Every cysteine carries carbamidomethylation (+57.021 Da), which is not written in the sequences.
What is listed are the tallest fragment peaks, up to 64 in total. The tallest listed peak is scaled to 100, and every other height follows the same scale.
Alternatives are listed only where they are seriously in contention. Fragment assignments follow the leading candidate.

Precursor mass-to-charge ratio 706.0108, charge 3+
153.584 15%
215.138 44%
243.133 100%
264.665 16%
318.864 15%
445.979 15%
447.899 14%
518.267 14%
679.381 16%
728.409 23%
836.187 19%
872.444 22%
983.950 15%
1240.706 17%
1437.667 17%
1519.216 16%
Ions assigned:
- y4, 518.267
- y6, 728.409
- b2, 243.133
- a2, 215.138
Candidate: IEMPEHGGTHIDAPIHFSK 60%

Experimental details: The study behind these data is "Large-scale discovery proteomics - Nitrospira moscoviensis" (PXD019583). Organism(s): Nitrospira moscoviensis. Sample details: run type: fraction series; strain: M-1; genome: NZ_CP011801.1; material: cells; medium: NOB mineral salts medium with nitrite; setting: membrane bioreactor, steady state; extract: soluble protein fraction, high pH reversed-phase fractionated; fraction: high pH fraction 5. Digestion was done with trypsin. The instrument was Q Exactive.